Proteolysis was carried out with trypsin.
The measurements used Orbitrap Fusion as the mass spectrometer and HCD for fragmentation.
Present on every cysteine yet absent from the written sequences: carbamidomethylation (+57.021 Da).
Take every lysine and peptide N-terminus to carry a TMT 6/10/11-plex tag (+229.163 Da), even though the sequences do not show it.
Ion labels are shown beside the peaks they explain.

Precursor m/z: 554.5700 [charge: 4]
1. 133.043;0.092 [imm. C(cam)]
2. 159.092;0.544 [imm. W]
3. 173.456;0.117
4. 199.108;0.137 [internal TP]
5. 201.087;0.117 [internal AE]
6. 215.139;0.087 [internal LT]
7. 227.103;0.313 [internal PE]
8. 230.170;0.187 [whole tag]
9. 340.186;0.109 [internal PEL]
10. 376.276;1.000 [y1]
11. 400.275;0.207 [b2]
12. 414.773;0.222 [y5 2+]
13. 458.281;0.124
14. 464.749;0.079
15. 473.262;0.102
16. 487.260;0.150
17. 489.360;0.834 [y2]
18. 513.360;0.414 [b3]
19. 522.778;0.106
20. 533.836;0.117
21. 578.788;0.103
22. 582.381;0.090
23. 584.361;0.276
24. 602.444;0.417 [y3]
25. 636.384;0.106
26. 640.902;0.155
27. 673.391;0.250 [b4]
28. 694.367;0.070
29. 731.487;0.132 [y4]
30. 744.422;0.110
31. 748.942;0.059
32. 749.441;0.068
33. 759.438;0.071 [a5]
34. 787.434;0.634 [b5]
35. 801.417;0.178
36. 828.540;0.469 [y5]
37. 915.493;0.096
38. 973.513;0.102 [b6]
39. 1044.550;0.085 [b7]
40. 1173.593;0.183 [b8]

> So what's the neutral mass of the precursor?
2214.251 Da, where the mass equals 4 times (m/z − 1.00728).

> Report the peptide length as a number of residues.
15 residues.

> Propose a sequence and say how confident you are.
VALCNWAELTPELLK
Posterior probability: 99%
Other possibilities: none

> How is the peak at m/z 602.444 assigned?
Assignment for m/z 602.444: y3, i.e. the last 3 residues (LLK), charge 1+.

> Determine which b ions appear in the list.
b2, b3, b4, b5, b6, b7 and b8.

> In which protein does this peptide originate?
Ropporin-1B (ROPN1B, Q9BZX4), residues 59 to 73.